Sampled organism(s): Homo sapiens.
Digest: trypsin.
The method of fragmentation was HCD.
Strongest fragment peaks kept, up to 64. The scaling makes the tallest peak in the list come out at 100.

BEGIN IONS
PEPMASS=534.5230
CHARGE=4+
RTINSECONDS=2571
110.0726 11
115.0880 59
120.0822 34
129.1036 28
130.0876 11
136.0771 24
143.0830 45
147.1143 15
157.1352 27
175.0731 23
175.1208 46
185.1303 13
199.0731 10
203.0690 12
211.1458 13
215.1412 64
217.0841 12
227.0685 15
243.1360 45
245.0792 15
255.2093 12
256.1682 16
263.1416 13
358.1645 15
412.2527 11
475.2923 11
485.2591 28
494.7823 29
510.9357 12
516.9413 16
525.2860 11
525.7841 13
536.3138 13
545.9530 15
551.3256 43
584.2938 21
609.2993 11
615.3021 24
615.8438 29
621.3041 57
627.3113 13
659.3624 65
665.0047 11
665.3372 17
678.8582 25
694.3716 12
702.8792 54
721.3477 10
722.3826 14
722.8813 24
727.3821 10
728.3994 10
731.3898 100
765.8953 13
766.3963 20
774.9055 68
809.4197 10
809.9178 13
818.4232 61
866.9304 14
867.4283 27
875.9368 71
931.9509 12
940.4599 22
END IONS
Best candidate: AALEDSSGSSELQEIMRRR
Probability correct: 99%
Other candidates: n/a
PTMs: none; Chemical formula: C85H147N29O33S; Theoretical neutral mass: 2134.0437 Da; Precursor error: +9.0 ppm; Species: Homo sapiens; Observed mass: 2134.063 Da; Residues whose order the peaks leave open: Q13-R18
Peak assignments:
115.0880  a2
143.0830  b2
157.1352  int(AL-CO)
175.0731  int(SS)
175.1208  y1
185.1303  int(AL)
199.0731  int(SE-H2O)
203.0690  int(DS)
215.1412  int(LE-CO)
217.0841  int(SE)
227.0685  int(ED-H2O)
243.1360  int(LE)
245.0792  int(ED)
256.1682  b3
358.1645  int(LED)
494.7823  y7^2
516.9413  y13^3
545.9530  y14^3
551.3256  y8^2
584.2938  y15^3
615.8438  y9^2
627.3113  y16^3
659.3624  y10^2
665.0047  y17^3
665.3372  y17^3 iso1
694.3716  y11-NH3^2
702.8792  y11^2
722.3826  y12-H2O^2
722.8813  y12-NH3^2
731.3898  y12^2
765.8953  y13-H2O^2
766.3963  y13-NH3^2
774.9055  y13^2
809.4197  y14-H2O^2
809.9178  y14-NH3^2
818.4232  y14^2
866.9304  y15-H2O^2
867.4283  y15-NH3^2
875.9368  y15^2
931.9509  y16-NH3^2
940.4599  y16^2